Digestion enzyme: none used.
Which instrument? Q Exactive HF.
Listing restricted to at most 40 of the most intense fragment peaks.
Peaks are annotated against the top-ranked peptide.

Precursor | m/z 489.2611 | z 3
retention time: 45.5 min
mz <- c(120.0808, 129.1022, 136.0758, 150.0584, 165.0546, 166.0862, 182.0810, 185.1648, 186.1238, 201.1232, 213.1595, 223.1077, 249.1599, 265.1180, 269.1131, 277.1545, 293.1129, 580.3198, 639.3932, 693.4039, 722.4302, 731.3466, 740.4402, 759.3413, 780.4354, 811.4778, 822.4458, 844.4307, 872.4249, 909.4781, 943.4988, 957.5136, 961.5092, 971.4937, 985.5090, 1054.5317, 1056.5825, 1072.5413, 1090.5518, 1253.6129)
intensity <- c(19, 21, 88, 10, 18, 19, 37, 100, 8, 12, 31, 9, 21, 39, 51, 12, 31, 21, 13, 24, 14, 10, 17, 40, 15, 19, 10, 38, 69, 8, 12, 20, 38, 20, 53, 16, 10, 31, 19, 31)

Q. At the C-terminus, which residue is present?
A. Y (tyrosine).

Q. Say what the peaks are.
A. y(1) +Y at 182.0810; y(2) +S at 269.1131; y(9) at 961.5092; y(10) +E at 1090.5518; y(11) +Y at 1253.6129; b(2) +VI at 213.1595; b(9) at 971.4937; y(9)-H2O at 943.4988; y(10)-H2O at 1072.5413; a(2) at 185.1648; int(GK) at 186.1238; int(LS) at 201.1232; int(IY-CO) at 249.1599; int(YE-CO) at 265.1180; int(IY) at 277.1545; int(YE) at 293.1129; imm(Y) at 136.0758

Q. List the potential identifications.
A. VIYEGKSGHILSY
How sure: 0.99

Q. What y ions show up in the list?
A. y1, y2, y9, y10 and y11.